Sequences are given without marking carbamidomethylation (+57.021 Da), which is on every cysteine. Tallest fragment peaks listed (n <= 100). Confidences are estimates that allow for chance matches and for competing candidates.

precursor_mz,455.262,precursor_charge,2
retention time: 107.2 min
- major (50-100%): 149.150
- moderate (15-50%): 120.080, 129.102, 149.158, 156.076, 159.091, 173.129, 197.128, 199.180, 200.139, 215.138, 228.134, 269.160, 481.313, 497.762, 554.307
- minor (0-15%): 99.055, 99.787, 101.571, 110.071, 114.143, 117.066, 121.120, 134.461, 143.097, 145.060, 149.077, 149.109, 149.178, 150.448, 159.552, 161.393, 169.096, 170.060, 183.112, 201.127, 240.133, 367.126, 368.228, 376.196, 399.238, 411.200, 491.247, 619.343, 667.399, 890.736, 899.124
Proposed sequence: ELWLVIH
Certainty: 99%
Monoisotopic mass: 908.5120 Da; Cleavages seen: 4 of 6; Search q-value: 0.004; Organism: Homo sapiens; Cleavage: one end was not made by the enzyme
What each peak is: 110.071 is Imm-H, 156.076 is y1, 159.091 is Imm-W, 215.138 is a2, 269.160 is y2, 368.228 is y3, 399.238 is internal WLV, 411.200 is b3-H2O, 481.313 is y4

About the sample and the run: Material from Homo sapiens was analysed. Recorded for this sample: material: retinal pigment epithelium, organelle-enriched fraction; clinical group: no AMD (Minnesota Grading System stage 1). The proteins were cleaved with trypsin. Data were collected on Orbitrap Fusion Lumos.